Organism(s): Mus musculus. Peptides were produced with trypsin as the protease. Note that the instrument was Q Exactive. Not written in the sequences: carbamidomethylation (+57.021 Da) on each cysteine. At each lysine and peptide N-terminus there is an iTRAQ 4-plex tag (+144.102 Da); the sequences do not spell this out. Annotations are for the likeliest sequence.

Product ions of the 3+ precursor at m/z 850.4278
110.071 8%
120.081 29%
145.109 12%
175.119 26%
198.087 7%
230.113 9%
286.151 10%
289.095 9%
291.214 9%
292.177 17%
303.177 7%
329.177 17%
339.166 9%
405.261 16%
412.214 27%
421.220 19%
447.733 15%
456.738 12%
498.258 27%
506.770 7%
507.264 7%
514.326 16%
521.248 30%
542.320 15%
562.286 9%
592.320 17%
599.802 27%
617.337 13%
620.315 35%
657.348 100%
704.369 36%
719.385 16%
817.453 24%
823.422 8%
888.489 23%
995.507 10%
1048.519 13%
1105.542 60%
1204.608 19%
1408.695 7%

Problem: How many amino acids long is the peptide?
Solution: 22 residues long.

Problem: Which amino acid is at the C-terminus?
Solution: It is arginine (R).

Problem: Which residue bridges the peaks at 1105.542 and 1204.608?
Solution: A gap of 99.066 fits valine (V), residue mass 99.068.

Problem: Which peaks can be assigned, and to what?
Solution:
mz,ion
175.119,y1 +R
303.177,y2 +Q
617.337,y5 +SNI
704.369,y6 +S
817.453,y7 +L
888.489,y8 +A
1048.519,y9 +C
1105.542,y10 +G
1204.608,y11 +V
1408.695,y13 +GF
292.177,b1 +F
405.261,b2 +L
542.320,b3 +H
657.348,b4 +D
329.177,b4^2
421.220,b6^2 +PS
456.738,b7^2 +A
507.264,b8^2 +T
599.802,b10^2 +QG
286.151,y2-17
823.422,b6-18
412.214,b6-18^2
447.733,b7-18^2
995.507,b8-18
498.258,b8-18^2
562.286,b9-18^2
514.326,a3
230.113,int(TQ)
289.095,int(GCA)
110.071,Imm-H
120.081,Imm-F
145.109,whole tag

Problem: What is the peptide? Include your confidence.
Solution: {"FLHDPSATQGFVGCALSSNIQR": "99%"}